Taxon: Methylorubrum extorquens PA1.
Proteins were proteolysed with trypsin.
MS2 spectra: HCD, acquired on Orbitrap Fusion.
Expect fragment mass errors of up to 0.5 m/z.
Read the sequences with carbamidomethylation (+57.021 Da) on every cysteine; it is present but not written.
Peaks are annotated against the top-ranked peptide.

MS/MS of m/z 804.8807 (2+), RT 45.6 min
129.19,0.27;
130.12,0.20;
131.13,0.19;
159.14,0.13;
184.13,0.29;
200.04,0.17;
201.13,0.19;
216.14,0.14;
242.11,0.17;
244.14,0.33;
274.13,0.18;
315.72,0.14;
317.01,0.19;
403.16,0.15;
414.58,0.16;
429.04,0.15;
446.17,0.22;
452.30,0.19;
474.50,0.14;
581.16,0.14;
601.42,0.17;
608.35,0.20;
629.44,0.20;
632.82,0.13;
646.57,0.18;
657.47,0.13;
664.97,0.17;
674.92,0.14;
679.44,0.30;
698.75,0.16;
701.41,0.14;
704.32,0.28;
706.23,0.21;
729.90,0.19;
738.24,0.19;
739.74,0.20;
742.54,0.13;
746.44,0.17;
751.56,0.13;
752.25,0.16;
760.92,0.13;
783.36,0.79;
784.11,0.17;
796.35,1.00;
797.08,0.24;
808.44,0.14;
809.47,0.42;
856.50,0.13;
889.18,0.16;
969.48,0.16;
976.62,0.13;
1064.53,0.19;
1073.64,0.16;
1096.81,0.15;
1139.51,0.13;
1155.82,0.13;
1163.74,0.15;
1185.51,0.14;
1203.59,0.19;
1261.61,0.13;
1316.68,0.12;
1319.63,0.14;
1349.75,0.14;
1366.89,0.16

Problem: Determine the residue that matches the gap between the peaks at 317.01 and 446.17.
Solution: Gap of 129.16 observed, consistent with residue mass 129.04 for glutamate (E).

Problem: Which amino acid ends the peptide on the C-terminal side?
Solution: A, alanine.

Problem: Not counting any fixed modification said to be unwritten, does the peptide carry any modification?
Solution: Yes, the peptide bears carbamylation on the N-terminus.

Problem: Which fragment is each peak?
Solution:
  679.44 y(7)
  808.44 y(8) +E
  1064.53 y(10) +KK
  1163.74 y(11) +V
  704.32 y(13)(2+) +DE
  317.01 b(3) +[Carbamyl]-SAD
  446.17 b(4) +E
  1203.59 b(10)
  200.04 y(3)-H2O
  184.13 b(2)-H2O
  783.36 b(7)-H2O
  1185.51 b(10)-H2O
  796.35 precursor-H2O(2+)
  159.14 imm. W

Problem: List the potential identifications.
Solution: {"[Carbamyl]-SADEVKKEWSTSGAA": 0.85, "something unlisted": 0.15}

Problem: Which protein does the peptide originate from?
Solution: Uncharacterized protein (BK022_00485, A0A1S1PAS7), residues 66 to 80 (other genes whose proteins hold it: 1).

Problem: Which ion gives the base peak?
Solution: Ion precursor-H2O(2+) is the peak at m/z 796.35: the whole peptide after loss of water.